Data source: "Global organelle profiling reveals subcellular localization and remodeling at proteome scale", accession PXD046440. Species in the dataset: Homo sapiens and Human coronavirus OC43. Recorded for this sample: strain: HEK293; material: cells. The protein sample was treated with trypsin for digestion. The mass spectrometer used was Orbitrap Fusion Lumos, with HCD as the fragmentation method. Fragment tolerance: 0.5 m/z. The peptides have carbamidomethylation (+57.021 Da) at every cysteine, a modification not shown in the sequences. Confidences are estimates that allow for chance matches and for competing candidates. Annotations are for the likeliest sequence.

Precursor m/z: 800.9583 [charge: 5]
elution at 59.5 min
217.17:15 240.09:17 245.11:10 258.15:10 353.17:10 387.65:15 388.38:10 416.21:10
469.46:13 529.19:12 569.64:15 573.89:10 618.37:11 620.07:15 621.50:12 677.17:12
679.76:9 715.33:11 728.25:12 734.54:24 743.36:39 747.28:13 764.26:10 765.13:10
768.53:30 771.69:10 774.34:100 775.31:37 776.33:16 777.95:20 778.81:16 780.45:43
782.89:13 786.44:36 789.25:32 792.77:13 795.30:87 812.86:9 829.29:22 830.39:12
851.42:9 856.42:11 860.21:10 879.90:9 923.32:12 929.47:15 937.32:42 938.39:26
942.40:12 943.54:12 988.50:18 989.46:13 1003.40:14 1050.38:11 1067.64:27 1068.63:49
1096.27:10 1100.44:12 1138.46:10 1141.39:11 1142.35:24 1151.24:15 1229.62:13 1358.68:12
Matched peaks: 774.34: y6, 387.65: y6++, 937.32: y7 +Y, 469.46: y7++, 1050.38: y8 +L, 620.07: y10++ +TS, 734.54: y12++ +ND, 777.95: y13++ +S, 851.42: y14++ +F, 258.15: b2 +EQ, 240.09: b2-H2O, 353.17: b3-H2O, 747.28: b6-H2O, 988.50: b8-H2O, 1067.64: b17-H2O++, 677.17: y5 or y11++, 775.31: y6 isotope, 938.39: y7 isotope
Top candidate: EQLQEHLQPMPEHDYFEFFSNDTSLYPHMYAR selected as M+1 (75%)
Observed mass: 3999.755 Da (M+1 peak)